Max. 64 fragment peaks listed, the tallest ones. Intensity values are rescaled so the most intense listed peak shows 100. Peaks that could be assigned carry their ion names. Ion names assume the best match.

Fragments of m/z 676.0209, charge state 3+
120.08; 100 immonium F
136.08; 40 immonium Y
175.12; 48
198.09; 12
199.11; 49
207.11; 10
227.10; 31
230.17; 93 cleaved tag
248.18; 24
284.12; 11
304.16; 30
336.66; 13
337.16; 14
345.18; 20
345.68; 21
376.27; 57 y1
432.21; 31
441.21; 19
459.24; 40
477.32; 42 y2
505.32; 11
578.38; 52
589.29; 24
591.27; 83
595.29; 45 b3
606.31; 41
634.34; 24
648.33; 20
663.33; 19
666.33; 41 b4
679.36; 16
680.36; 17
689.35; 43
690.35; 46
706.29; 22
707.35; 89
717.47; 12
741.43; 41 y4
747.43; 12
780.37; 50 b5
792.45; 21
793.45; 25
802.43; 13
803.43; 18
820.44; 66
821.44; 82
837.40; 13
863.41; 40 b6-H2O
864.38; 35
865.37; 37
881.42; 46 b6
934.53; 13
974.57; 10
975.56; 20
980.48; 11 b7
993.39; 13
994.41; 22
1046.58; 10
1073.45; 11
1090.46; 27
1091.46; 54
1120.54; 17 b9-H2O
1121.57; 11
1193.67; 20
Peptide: [+229.1629]-SYDANTVASFYTTK[+229.1629] (0.99)
Theoretical neutral mass: 2025.0461 Da
Precursor error: -2.6 ppm
Share of listed intensity explained: 30%
Bonds covered: 8 of 13

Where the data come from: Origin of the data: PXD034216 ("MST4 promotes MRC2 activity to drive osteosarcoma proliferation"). The sample material stems from Homo sapiens. Experimental condition: strain: SaOS-2; material: osteosarcoma cells; tmt mix: MST4 overexpression and empty vector control, three replicates each. Protease used: trypsin. How were the spectra acquired? On Orbitrap Fusion, using HCD.